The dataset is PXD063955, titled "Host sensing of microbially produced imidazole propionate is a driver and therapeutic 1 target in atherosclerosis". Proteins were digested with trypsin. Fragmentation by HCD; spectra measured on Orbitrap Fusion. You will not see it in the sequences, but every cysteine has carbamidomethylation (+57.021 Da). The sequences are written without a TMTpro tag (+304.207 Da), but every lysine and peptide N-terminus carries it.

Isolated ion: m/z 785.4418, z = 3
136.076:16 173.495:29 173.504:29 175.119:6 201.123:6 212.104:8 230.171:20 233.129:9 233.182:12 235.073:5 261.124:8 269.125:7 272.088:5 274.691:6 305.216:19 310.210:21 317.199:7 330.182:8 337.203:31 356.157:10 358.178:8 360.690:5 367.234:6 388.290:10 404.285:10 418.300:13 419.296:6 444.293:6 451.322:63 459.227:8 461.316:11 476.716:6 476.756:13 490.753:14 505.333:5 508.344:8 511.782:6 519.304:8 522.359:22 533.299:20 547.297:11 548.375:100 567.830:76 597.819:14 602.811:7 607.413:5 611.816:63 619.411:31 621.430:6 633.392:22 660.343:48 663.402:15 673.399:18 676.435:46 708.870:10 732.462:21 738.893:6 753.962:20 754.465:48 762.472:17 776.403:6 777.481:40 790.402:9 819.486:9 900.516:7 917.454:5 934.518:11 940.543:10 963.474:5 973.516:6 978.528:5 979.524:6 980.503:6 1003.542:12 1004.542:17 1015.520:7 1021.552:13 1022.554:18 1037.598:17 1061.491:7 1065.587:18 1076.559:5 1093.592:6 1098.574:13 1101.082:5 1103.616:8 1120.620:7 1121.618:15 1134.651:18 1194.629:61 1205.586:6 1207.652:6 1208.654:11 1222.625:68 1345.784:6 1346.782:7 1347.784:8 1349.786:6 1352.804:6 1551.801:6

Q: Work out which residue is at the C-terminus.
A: K = lysine.

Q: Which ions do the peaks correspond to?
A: y2^2+ at 274.69, intact tag at 305.22, b1 at 418.30, y1 at 451.32, b2 at 505.33, y2 at 548.38, b3 at 633.39, y3 at 663.40, b4 at 732.46, y4 at 762.47, b5 at 819.49, b6 at 934.52, b7-H2O at 1003.54, b7 at 1021.55, b8 at 1120.62, b9 at 1207.65

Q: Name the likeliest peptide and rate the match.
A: LSQVSDSVSGQTVVDPK
Match confidence: near certain

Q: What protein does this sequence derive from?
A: Pre-mRNA-processing factor 6 (Prpf6, Q91YR7), residues 255 to 271.

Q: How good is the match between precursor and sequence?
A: Calc. m/z 785.4401, error +2.1 ppm.

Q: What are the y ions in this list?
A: y1, y2, y3 and y4.

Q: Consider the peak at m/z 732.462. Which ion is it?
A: The signal at m/z 732.462 is annotated b4: the first 4 residues (LSQV), charge 1+.